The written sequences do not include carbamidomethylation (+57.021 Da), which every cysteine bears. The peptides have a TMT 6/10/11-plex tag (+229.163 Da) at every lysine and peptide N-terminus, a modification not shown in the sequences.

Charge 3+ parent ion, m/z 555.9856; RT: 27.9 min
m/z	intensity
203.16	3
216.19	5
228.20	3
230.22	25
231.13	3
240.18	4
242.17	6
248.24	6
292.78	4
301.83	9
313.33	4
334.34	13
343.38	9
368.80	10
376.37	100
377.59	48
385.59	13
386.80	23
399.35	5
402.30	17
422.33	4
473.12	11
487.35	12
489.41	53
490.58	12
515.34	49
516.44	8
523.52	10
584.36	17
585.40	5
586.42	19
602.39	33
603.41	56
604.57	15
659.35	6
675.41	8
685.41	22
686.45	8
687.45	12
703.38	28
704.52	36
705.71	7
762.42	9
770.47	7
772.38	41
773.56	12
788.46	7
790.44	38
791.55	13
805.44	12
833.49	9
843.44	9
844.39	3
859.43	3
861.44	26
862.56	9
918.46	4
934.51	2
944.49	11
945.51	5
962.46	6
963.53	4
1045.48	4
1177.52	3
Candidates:
#1 DGLSTSATTNLK: confident
PTMs: only the fixed ones; Theoretical neutral mass: 1664.9351 Da; Matched intensity: 71%; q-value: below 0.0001; From protein: Apolipoprotein B-100 (Apob, E9Q414); Protein positions: 1650-1661; Order not fixed by the main ion series: D1-G2
Peaks accounted for:
203.16	3	none
216.19	5	none
228.20	3	none
230.22	25	none
231.13	3	none
240.18	4	none
242.17	6	none
248.24	6	none
292.78	4	none
301.83	9	b4 2+
313.33	4	none
334.34	13	none
343.38	9	none
368.80	10	none
376.37	100	y1
377.59	48	none
385.59	13	none
386.80	23	b6-H2O 2+
399.35	5	none
402.30	17	b2
422.33	4	b7-H2O 2+
473.12	11	none
487.35	12	a3
489.41	53	y2
490.58	12	y2 isotope
515.34	49	b3
516.44	8	b3 isotope
523.52	10	b9-H2O 2+
584.36	17	b4-H2O
585.40	5	none
586.42	19	y3-NH3
602.39	33	b4
603.41	56	y3
604.57	15	y3 isotope
659.35	6	none
675.41	8	a5
685.41	22	b5-H2O
686.45	8	none
687.45	12	y4-NH3
703.38	28	b5
704.52	36	y4
705.71	7	y4 isotope
762.42	9	none
770.47	7	none
772.38	41	none
773.56	12	none
788.46	7	y5-NH3
790.44	38	b6
791.55	13	b6 isotope
805.44	12	y5
833.49	9	none
843.44	9	b7-H2O
844.39	3	b7-H2O isotope
859.43	3	none
861.44	26	b7
862.56	9	b7 isotope
918.46	4	none
934.51	2	none
944.49	11	b8-H2O
945.51	5	b8-H2O isotope
962.46	6	b8
963.53	4	none
1045.48	4	b9-H2O
1177.52	3	b10

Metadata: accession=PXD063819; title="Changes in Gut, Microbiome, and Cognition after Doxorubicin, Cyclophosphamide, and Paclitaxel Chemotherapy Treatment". Organism(s): Mus musculus. Enzyme: trypsin. Instrument of acquisition: Orbitrap Eclipse. Fragments were measured at unit resolution, so match them within 0.5 m/z.